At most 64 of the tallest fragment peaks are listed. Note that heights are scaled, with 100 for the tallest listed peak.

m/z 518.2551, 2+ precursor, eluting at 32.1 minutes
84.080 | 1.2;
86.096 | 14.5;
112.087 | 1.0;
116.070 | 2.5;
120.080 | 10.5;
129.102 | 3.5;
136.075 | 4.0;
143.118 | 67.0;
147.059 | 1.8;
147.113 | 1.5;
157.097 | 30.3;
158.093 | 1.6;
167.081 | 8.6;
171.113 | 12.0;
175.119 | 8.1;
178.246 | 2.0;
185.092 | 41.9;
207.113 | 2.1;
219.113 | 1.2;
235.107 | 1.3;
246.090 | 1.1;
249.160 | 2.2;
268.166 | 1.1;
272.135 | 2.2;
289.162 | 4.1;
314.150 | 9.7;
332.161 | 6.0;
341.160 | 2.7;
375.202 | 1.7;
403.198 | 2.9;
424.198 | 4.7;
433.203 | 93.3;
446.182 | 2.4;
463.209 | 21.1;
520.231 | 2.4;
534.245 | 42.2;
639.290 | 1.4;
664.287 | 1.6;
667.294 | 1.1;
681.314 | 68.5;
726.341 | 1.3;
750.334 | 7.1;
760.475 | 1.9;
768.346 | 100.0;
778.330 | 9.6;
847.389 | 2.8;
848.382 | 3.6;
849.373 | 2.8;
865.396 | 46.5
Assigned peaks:
y1 +R 175.119
y2 +N 289.162
y3 +C(+71.04) 463.209
y4 +A 534.245
y5 +F 681.314
y5(2+) 341.160
y6 +S 768.346
y7 +P 865.396
y7(2+) 433.203
b2 +GL 171.113
b3 +P 268.166
y1-NH3 158.093
y2-NH3 272.135
y3-NH3 446.182
y5-NH3 664.287
y6-H2O 750.334
y7-H2O 847.389
y7-H2O(2+) 424.198
a2 143.118
int PS-CO 157.097
int PS-H2O 167.081
int PS 185.092
int SF-CO 207.113
int FA 219.113
int SF 235.107
int AC(+71.04) 246.090
int PSF-H2O 314.150
int PSF 332.161
int PSFA 403.198
L/I immonium 86.096
R-NH3 immonium 112.087
F immonium 120.080
Assignment: GLPSFAC(+71.04)NR [45%]; or GIPSFAC(+71.04)NR [45%]
Leucine and isoleucine cannot be told apart here.
Measured neutral mass: 1034.496 Da

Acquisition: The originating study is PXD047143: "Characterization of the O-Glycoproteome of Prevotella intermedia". In terms of species, the sample is from Prevotella intermedia ATCC 25611 = DSM 20706. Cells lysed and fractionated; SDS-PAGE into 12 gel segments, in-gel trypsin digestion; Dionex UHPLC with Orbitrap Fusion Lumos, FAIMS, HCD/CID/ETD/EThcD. The sample: strain: ATCC 25611. The proteins had been digested by trypsin. Data were collected on Orbitrap Fusion Lumos.